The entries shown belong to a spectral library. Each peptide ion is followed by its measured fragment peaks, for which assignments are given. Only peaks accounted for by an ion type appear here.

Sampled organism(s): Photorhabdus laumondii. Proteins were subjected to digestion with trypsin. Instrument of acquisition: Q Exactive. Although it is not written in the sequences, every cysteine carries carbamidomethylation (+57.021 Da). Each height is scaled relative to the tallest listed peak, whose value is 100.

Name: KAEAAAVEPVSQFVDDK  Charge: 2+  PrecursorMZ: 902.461
129.10; 32 = y1-H2O+
201.08; 13 = int(AE)
214.12; 5 = int(AAA)
262.14; 31 = y2+
272.12; 27 = int(AEA)
311.17; 10 = b3-H2O+
315.17; 7 = int(VSQ)
329.18; 16 = b3+
343.16; 28 = int(AEAA)
377.17; 26 = y3+
400.22; 22 = b4+
443.27; 7 = a5+
471.26; 35 = b5+
476.24; 17 = y4+
514.30; 8 = a6+
542.29; 39 = b6+
559.29; 6 = int(PVSQF)
613.37; 11 = a7+
623.30; 19 = y5+
641.36; 46 = b7+
658.36; 7 = int(PVSQFV)
751.37; 8 = y6+
770.40; 55 = b8+
838.39; 27 = y7+
893.46; 13 = precursor-H2O++
1016.50; 7 = y9-H2O+
1034.52; 100 = y9+
1053.56; 5 = b11+
1145.55; 20 = y10-H2O+
1181.62; 9 = b12+
1262.63; 43 = y11+
1328.69; 8 = b13+
1333.67; 46 = y12+
1404.70; 25 = y13+
1427.77; 8 = b14+
1475.74; 16 = y14+
1542.78; 9 = b15+
1604.79; 11 = y15+
1657.81; 6 = b16+
1675.82; 13 = y16+
Match confidence: firm

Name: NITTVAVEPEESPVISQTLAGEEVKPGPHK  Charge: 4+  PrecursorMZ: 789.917
227.10; 37 = int(EP)
228.13; 48 = b2+
284.16; 21 = int(SPV)
310.21; 8 = int(PVI)
311.17; 8 = b3-H2O+
329.18; 16 = b3+
338.13; 8 = int(EPE-H2O)
356.15; 38 = int(EPE)
373.21; 19 = int(TTVA)
412.22; 32 = b4-H2O+
430.23; 8 = b4+
443.18; 28 = int(PEES)
511.29; 34 = b5-H2O+
529.30; 12 = b5+
535.30; 60 = y5+
539.29; 8 = y10++
574.81; 8 = y11++
582.32; 15 = b6-H2O+
583.31; 23 = b6-NH3+
600.34; 33 = b6+
601.33; 15 = b6+ M+1
629.68; 24 = y18+++
639.30; 13 = int(PEESPV)
663.39; 26 = y6+
681.39; 15 = b7-H2O+
681.87; 13 = y13++
682.38; 18 = b7-NH3+
699.40; 19 = b7+
762.46; 13 = y7+
777.08; 48 = y22+++
810.44; 14 = b8-H2O+
828.45; 18 = b8+
845.96; 48 = y16++
891.51; 13 = y8+
895.49; 13 = y17++
935.02; 8 = y18-H2O++
944.02; 100 = y18++
987.54; 41 = y19++
1020.54; 11 = y9+
1043.55; 9 = y20-NH3++
1052.06; 28 = y20++
1077.57; 47 = y10+
1116.58; 11 = y21++
1148.61; 43 = y11+
1156.11; 11 = y22-H2O++
1156.60; 19 = y22-NH3++
1165.11; 83 = y22++
1220.63; 10 = y23-H2O++
1229.63; 14 = y23++
1261.69; 16 = y12+
1362.74; 15 = y13+
1577.83; 21 = y15+
1690.90; 7 = y16+
Match confidence: firm

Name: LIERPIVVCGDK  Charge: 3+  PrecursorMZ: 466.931
102.06; 6 = Imm-E
129.10; 28 = y1-H2O+
130.09; 13 = y1-NH3+
133.04; 5 = Imm-C(cam)
147.11; 26 = y1+
199.18; 53 = a2+
215.14; 44 = int(IE-CO)
227.18; 7 = b2+
243.13; 20 = int(IE)
262.14; 7 = y2+
286.15; 8 = int(ER)
305.19; 4 = b5++
319.16; 14 = y3+
333.09; 7 = int(CGD)
399.24; 4 = int(IER)
444.24; 3 = y8++
479.19; 23 = y4+
496.29; 5 = int(IERP)
522.29; 13 = y9++
577.80; 8 = y10-H2O++
586.81; 100 = y10++
609.38; 3 = b5+
643.35; 74 = y11++
677.33; 7 = y6+
722.46; 8 = b6+
821.53; 6 = b7+
887.47; 10 = y8+
Match confidence: firm

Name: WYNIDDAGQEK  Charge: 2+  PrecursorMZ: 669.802
101.07; 10 = Imm-Q
102.06; 3 = Imm-E
129.10; 10 = y1-H2O+
130.09; 6 = y1-NH3+
136.08; 13 = Imm-Y
147.11; 14 = y1+
159.09; 100 = Imm-W
187.07; 4 = int(DA)
200.14; 12 = int(NI-CO)
228.13; 5 = int(NI)
244.09; 6 = int(DAG)
250.12; 21 = int(YN-CO)
258.15; 7 = y2-H2O+
276.16; 10 = y2+
278.11; 7 = int(YN)
322.16; 100 = a2+
343.16; 8 = int(NID)
350.15; 28 = b2+
387.19; 6 = y3-NH3+
404.21; 5 = y3+
447.17; 13 = b3-NH3+
461.24; 25 = y4+
464.19; 21 = b3+
532.27; 40 = y5+
630.27; 3 = y6-NH3+
647.30; 29 = y6+
661.29; 5 = precursor-NH3++
744.32; 3 = y7-H2O+
745.29; 3 = y7-NH3+
762.33; 55 = y7+
875.41; 34 = y8+
972.43; 15 = y9-NH3+
989.45; 95 = y9+
1135.50; 5 = y10-NH3+
1152.52; 34 = y10+
Match confidence: firm

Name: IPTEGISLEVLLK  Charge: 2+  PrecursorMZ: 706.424
102.06; 8 = Imm-E
129.10; 27 = y1-H2O+
130.09; 13 = y1-NH3+
147.11; 32 = y1+
171.11; 22 = int(GI)
183.15; 23 = a2+
199.11; 27 = int(PT)
201.12; 16 = int(IS)
211.14; 21 = b2+
229.12; 10 = int(EV)
260.20; 17 = y2+
294.18; 11 = b3-H2O+
310.14; 11 = int(PTE-H2O)
328.15; 13 = int(PTE)
373.28; 10 = y3+
385.17; 10 = int(PTEG)
441.23; 7 = b4+
470.27; 8 = a5+
472.35; 10 = y4+
498.26; 15 = b5+
640.88; 9 = y12-H2O++
649.88; 100 = y12++
801.51; 36 = y7+
914.60; 8 = y8+
922.49; 8 = b9-H2O+
940.50; 11 = b9+
971.62; 34 = y9+
972.63; 11 = y9+ M+1
1039.57; 12 = b10+
1100.66; 29 = y10+
1201.71; 37 = y11+
1298.76; 9 = y12+
Match confidence: firm